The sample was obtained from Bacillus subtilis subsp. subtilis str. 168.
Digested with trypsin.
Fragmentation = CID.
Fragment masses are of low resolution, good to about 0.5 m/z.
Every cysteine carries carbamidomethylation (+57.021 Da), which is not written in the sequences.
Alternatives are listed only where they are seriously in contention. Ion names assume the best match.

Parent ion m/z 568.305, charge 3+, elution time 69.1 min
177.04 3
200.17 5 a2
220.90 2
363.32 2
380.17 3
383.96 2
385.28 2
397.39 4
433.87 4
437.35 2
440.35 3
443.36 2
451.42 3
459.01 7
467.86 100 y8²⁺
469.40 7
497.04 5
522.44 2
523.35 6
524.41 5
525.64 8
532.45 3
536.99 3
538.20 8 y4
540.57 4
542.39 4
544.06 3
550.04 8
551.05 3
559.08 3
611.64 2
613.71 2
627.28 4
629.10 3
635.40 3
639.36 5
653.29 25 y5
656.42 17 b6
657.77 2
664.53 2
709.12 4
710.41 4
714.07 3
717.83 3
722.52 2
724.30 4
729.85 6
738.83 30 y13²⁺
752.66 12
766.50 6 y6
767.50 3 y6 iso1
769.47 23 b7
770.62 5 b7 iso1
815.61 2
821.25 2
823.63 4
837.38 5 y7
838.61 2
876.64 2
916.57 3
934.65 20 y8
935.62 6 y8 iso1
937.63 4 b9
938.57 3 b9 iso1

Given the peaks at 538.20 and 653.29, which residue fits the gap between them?
The separation is 115.09, consistent with aspartate (D) at residue mass 115.03.

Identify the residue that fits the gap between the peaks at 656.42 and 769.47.
A residue mass of 113.08, that of leucine or isoleucine (L/I), matches the observed gap of 113.05.

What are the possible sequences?
NIVTDLLPALDSFER (firm)

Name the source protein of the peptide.
Protein GrpE (grpE, P15874), residues 84 to 98.

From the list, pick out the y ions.
y4, y5, y6, y7, y8 and y13.